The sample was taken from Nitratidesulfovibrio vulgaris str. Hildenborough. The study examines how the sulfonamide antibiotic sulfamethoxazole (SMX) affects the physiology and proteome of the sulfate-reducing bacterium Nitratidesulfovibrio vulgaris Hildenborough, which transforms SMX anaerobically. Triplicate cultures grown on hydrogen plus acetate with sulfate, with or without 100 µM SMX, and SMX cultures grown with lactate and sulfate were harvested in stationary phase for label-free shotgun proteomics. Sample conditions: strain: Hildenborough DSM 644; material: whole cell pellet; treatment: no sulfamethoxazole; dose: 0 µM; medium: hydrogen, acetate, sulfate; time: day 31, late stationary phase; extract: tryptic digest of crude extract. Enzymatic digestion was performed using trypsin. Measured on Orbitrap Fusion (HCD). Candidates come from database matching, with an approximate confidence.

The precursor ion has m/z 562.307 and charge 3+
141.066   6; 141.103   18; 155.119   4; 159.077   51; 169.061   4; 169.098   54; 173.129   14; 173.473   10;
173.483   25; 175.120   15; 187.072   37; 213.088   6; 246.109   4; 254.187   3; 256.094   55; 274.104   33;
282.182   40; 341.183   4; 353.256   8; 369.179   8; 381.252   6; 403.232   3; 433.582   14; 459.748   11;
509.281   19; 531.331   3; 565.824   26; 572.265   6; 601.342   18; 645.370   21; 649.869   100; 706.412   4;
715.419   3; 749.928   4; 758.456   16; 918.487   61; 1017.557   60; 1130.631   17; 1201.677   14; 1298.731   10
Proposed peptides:
- DASLPAIVC[+57.0215]INKLDR: 99%
Modified residues: carbamidomethylation on C9
Chemical formula: C72H125N21O23S
Intensity explained: 87%
Bond coverage: 12 of 14
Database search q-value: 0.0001
Protein match: Elongation factor G (DVU_0881, Q72DP8)
Neutral mass: 1683.899 Da
Residues whose order the peaks leave open: D1-A2, L13-D14
Assigned peaks: 175.120 (y(1)) | 403.232 (y(3)) | 531.331 (y(4)) | 645.370 (y(5)) | 758.456 (y(6)) | 918.487 (y(7)) | 459.748 (y(7)++) | 1017.557 (y(8)) | 509.281 (y(8)++) | 1130.631 (y(9)) | 565.824 (y(9)++) | 1201.677 (y(10)) | 601.342 (y(10)++) | 1298.731 (y(11)) | 649.869 (y(11)++) | 706.412 (y(12)++) | 749.928 (y(13)++) | 187.072 (b(2)) | 274.104 (b(3)) | 169.061 (b(2)-H2O) | 256.094 (b(3)-H2O) | 369.179 (b(4)-H2O) | 159.077 (a(2)) | 246.109 (a(3)) | 141.103 (int PA-CO) | 169.098 (int PA) | 282.182 (int LPA) | 381.252 (int PAIV)